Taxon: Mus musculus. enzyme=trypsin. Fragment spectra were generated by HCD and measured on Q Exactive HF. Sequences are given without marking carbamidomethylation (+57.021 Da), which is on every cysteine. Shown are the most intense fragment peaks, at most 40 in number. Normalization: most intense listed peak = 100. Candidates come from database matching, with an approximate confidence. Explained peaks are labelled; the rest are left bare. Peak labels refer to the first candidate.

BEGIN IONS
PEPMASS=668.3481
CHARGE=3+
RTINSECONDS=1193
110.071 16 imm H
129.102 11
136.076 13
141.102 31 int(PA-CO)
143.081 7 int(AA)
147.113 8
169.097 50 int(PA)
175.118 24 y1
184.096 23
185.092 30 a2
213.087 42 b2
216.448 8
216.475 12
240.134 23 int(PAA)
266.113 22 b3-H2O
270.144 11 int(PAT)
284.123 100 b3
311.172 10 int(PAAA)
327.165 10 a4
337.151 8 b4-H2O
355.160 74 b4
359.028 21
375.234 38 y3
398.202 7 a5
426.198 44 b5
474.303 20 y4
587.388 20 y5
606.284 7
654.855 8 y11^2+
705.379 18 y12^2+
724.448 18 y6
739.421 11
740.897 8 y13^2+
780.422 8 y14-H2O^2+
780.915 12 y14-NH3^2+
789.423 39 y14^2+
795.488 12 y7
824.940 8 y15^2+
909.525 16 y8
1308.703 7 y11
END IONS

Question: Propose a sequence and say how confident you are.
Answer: {"DPAAAPATGNK[Succinyl]NAHLVSLR": "near certain"}

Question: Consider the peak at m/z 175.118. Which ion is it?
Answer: The ion at m/z 175.118 is y1, corresponding to the last residue (R), charge 1+.

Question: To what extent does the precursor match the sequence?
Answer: m/z calculated: 668.3483. Resulting error: -0.4 ppm.

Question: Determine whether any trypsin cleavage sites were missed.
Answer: Zero missed sites.